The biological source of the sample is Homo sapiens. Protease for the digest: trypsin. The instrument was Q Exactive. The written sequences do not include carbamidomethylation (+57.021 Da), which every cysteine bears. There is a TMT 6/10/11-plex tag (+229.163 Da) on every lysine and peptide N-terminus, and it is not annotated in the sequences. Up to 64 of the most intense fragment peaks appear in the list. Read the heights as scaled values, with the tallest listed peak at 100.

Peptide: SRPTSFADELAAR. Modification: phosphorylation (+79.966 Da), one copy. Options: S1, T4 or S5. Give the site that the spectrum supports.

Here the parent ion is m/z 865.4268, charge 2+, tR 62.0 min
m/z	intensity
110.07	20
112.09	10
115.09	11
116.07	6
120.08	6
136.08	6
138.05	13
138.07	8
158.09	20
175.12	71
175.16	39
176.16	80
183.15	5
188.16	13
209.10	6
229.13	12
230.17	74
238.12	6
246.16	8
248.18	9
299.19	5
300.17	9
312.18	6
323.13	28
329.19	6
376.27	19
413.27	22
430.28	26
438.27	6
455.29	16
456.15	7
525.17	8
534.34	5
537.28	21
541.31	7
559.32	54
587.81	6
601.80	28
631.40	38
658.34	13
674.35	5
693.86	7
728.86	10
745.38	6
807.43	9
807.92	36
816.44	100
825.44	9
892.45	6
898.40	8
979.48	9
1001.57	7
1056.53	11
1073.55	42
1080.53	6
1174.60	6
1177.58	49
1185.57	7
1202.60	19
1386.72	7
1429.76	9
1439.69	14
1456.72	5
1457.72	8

The modified residue is S1: S(+79.97)RPTSFADELAAR. The site that agrees with y10 at 1080.53 and y11 at 1177.58 is S1 and not T4. The ions y9 at 979.48, y10 at 1080.53 and y11 at 1177.58 fit S1 and not S5.

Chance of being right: 0.99
Assigned peaks:
imm R-17	112.09
imm F	120.08
y1-17	158.09
y1	175.12
y2-17	229.13
intact tag	230.17
y2	246.16
y3-17	300.17
y4	430.28
b2-98	455.29
b8-98^2	537.28
y5-18	541.31
y5	559.32
b9-98^2	601.80
b10-98^2	658.34
y6	674.35
b11-98^2	693.86
y7	745.38
precursor-98^2	816.44
y8	892.45
y9	979.48
b8-98	1073.55
y10	1080.53
y11	1177.58
b9-98	1202.60
b11-98	1386.72